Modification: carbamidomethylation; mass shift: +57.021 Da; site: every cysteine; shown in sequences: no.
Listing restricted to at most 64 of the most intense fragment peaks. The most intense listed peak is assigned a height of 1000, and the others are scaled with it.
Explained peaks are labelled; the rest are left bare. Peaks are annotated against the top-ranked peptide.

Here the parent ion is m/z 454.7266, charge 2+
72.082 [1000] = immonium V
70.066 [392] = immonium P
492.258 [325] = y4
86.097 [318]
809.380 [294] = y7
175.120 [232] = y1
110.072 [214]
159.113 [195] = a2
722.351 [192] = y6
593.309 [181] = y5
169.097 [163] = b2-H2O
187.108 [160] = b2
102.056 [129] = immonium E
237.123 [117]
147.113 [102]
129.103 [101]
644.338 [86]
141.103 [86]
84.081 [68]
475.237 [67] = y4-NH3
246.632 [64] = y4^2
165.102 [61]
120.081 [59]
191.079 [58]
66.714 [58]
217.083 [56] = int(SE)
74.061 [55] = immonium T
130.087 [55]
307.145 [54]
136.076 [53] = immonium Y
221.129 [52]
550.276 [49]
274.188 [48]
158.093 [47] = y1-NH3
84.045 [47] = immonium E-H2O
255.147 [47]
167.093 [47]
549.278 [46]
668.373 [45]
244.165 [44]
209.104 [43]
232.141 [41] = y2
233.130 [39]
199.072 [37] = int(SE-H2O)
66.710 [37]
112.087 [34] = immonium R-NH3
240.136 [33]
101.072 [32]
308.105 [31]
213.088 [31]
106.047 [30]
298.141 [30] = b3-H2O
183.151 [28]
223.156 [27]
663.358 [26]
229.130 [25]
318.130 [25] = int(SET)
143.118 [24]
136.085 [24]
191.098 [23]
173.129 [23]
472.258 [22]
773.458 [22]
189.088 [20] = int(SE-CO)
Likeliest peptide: VSETPYGR (0.99)
Modifications: none | Calculated monoisotopic mass: 907.4399 Da | Precursor error: -1.4 ppm | Intensity explained: 62% | Bond coverage: 6 of 7 | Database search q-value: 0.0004 | Organism: Streptomyces rimosus

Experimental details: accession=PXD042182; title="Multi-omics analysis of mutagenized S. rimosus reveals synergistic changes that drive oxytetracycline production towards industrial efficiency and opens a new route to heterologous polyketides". organism=Streptomyces rimosus subsp. rimosus. The sample: material: cells. Protein digestion was performed with trypsin. What were the spectra measured on? Q Exactive HF. Peaks come from MaxQuant's processed lists, in which most multiply charged fragments are given as 1+.